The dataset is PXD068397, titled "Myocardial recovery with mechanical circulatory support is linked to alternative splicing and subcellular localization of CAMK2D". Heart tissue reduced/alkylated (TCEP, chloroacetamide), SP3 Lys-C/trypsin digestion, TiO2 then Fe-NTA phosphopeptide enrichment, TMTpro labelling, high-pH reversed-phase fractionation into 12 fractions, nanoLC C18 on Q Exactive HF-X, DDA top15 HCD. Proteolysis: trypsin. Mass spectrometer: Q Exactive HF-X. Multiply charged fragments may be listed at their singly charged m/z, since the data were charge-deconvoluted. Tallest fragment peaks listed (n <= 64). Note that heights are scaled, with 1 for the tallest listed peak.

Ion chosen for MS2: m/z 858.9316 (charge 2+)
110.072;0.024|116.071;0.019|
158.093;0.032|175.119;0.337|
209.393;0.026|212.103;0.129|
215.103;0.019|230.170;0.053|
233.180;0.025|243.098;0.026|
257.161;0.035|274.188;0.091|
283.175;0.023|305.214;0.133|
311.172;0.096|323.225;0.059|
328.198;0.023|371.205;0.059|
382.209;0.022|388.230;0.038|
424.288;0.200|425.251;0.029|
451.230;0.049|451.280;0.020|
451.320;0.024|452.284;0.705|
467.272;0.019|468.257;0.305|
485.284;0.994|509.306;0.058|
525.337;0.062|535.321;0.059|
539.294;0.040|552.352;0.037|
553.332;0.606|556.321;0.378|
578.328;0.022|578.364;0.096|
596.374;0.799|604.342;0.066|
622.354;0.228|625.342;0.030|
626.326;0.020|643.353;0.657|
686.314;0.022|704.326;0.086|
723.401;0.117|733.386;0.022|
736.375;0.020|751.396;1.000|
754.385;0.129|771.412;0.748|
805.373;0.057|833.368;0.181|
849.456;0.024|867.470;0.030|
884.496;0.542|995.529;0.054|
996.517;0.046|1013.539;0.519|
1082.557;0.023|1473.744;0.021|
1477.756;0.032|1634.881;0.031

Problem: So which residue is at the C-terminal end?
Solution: Arginine (R)

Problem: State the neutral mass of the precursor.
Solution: 1715.849 Da, i.e. (m/z − 1.00728) × 2.

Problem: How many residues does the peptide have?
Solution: The peptide has 12 residues.

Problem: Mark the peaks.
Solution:
175.119	y1
274.188	y2
388.230	y3
485.284	y4
556.321	y5
643.353	y6
771.412	y7
884.496	y8
1013.539	y9
452.284	b1
553.332	b2
704.326	b3
833.368	b4
158.093	y1-NH3
257.161	y2-NH3
371.205	y3-NH3
467.272	y4-H2O
468.257	y4-NH3
539.294	y5-NH3
625.342	y6-H2O
626.326	y6-NH3
754.385	y7-NH3
867.470	y8-NH3
995.529	y9-H2O
996.517	y9-NH3
535.321	b2-H2O
686.314	b3-H2O
424.288	a1
525.337	a2
805.373	a4
212.103	PN internal
311.172	PNV internal
382.209	APNV internal
305.214	cleaved tag

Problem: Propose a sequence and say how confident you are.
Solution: [+304.2071]-FTC[+47.9847]EIQSAPNVR
Match confidence: fairly confident